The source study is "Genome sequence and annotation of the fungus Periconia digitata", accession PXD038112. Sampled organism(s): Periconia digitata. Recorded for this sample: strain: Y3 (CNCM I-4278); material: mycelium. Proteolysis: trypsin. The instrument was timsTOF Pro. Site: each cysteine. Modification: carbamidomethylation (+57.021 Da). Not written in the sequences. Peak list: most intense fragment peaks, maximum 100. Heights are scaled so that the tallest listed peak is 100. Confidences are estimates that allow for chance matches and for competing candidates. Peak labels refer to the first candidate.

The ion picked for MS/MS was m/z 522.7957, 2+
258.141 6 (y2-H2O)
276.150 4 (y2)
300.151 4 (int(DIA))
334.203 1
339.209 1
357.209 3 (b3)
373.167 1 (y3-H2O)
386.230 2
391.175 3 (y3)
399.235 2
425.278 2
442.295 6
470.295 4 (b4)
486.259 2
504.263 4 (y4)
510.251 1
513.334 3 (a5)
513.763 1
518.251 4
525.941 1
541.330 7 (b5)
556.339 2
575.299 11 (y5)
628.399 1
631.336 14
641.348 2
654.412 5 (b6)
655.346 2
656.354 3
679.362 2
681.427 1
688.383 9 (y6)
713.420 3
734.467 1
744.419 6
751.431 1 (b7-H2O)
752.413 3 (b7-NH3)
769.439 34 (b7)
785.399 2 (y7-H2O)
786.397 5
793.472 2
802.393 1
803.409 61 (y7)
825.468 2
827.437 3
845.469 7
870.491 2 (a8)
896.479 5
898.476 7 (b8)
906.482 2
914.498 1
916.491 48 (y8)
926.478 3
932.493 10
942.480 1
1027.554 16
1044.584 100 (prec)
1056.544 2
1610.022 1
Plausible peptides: {"KLDIAIDEK": "confident"}
Modifications: none
Monoisotopic mass: 1043.5863 Da
Mass error: -9.0 ppm
Bonds covered: 8 of 8
Source protein: Phosphatidylinositol transfer protein SFH5 (PDIGIT_LOCUS13756, A0A9W4UQR0)